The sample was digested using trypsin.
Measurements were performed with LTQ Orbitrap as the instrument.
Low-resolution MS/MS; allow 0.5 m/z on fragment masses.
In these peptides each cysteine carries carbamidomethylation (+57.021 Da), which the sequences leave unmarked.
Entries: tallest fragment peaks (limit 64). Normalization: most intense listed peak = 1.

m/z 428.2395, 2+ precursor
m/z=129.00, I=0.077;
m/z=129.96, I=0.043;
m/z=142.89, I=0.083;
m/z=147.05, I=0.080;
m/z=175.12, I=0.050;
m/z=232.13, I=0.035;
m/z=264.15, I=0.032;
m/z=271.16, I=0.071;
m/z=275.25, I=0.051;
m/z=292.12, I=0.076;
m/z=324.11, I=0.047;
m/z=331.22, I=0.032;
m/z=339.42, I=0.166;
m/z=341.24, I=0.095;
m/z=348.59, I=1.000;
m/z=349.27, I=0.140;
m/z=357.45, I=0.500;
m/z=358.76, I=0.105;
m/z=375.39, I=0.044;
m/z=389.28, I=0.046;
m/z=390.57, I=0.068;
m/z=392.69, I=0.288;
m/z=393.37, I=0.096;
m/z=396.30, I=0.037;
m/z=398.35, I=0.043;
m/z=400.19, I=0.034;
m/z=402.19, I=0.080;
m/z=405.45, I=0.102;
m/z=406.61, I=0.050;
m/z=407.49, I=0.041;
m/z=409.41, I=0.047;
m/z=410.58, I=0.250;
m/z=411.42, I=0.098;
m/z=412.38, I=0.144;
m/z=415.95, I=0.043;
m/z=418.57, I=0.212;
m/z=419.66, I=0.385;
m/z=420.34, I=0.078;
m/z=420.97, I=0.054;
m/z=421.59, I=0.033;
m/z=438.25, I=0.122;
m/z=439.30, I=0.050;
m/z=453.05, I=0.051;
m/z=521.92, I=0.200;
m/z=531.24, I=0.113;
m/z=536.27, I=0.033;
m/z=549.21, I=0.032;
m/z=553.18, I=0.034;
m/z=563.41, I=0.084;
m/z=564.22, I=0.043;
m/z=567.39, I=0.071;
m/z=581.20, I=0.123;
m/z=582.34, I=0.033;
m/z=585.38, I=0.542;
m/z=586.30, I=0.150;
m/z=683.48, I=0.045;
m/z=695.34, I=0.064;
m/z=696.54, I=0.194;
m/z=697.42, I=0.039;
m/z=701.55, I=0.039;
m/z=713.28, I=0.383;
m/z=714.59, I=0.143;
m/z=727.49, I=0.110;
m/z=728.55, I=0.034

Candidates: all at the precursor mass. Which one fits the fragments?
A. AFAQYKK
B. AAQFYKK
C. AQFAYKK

Answer: B
Matched b and y ions per candidate: 6 for A, 11 for B and 6 for C.

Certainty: confident
Peak labels: 147.05 is y1, 275.25 is y2, 438.25 is y3, 585.38 is y4, 713.28 is y5, 357.45 is y5++, 392.69 is y6++, 142.89 is b2, 271.16 is b3, 581.20 is b5, 400.19 is b4-H2O, 439.30 is y3 M+1, 582.34 is b5 M+1, 586.30 is y4 M+1